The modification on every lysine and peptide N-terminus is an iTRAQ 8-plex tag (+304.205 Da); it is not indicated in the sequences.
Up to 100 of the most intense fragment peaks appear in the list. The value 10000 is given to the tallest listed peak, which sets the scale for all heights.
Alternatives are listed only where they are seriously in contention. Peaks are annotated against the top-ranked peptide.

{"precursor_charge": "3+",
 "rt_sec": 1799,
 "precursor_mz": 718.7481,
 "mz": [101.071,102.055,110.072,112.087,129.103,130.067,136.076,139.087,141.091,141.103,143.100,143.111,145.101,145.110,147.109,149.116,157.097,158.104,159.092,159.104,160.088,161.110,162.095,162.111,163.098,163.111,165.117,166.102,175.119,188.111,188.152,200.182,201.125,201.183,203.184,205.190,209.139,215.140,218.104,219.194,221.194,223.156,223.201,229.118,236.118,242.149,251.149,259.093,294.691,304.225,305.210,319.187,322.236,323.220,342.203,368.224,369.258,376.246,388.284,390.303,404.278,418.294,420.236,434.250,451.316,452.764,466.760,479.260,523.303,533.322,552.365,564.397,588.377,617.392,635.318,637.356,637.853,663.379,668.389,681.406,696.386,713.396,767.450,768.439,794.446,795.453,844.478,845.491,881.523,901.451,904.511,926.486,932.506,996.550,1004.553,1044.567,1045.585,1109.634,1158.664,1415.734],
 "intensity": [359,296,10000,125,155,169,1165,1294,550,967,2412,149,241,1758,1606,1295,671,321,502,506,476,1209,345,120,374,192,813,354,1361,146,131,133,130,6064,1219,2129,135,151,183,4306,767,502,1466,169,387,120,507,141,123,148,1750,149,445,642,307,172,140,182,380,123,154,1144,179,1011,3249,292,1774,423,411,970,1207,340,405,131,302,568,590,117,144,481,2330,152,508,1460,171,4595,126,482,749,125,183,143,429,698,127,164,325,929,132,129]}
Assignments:
y(1) +K: 451.316
y(2) +T: 552.365
y(3) +E: 681.406
y(4) +S: 768.439
y(5) +L: 881.523
y(6) +D: 996.550
y(7) +L: 1109.634
b(1) +E: 434.250
b(2) +V: 533.322
b(3) +Y: 696.386
b(4) +V: 795.453
b(5) +H: 932.506
b(5)^2+: 466.760
b(6)^2+ +I: 523.303
b(8)^2+ +LD: 637.356
a(3): 668.389
a(5): 904.511
int. LS: 201.125
int. HI-28: 223.156
int. LD: 229.118
int. HI: 251.149
int. ILD: 342.203
int. HILD: 479.260
imm E: 102.055
imm H: 110.072
imm Y: 136.076
intact tag: 305.210
b(8)^2+ iso1: 637.853
Rank 1: EVYVHILDLSETK
How sure: 99%
Formula: C84[13C]14H160N22[15N]2O29; Error: +1.5 ppm; Share of listed intensity explained: 46%; Bond coverage: 12 of 12; Organism: Acanthochromis polyacanthus; Neutral mass: 2153.222 Da; Order not fixed by the main ion series: none

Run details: The sample material stems from Acanthochromis polyacanthus. Recorded for this sample: material: whole brain; time: juvenile, 5 weeks old; extract: protein, tryptic peptides, SCX fractionated; mixed channels: control and elevated CO2 (short-term, long-term, inter-generational) for sensitive and tolerant parental phenotypes. Cleaved with trypsin. Instrument = Q Exactive HF.